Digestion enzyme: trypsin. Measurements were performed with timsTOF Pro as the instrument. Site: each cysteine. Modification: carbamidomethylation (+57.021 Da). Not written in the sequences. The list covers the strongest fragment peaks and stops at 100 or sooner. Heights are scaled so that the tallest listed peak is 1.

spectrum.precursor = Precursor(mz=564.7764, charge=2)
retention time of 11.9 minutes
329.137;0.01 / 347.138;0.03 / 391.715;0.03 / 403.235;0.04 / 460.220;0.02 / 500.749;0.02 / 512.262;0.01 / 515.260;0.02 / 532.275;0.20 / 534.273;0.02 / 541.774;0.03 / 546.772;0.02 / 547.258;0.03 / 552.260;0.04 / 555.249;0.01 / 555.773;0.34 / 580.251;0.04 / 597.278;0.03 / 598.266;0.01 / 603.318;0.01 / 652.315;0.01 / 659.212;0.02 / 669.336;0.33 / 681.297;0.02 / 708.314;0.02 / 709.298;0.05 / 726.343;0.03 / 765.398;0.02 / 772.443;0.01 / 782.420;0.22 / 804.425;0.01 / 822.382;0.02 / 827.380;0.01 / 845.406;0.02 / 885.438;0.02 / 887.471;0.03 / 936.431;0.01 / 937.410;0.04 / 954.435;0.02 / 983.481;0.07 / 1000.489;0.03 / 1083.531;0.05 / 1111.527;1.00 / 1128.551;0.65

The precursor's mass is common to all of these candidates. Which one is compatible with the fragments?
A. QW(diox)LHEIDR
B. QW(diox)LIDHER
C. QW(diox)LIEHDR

Answer: A
Matching the b and y ions to the spectrum gives 11 for A, 8 for B and 8 for C.

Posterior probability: 0.90
Fragment annotation:
  403.235 y3
  532.275 y4
  669.336 y5
  782.420 y6
  391.715 y6^2
  1000.489 y7
  500.749 y7^2
  347.138 b2
  460.220 b3
  597.278 b4
  954.435 b7
  652.315 y5-NH3
  765.398 y6-NH3
  580.251 b4-NH3
  708.314 b5-H2O
  709.298 b5-NH3
  822.382 b6-NH3
  936.431 b7-H2O
  937.410 b7-NH3
  555.773 p-H2O^2
  1128.551 p
  598.266 int(W(diox)LHE)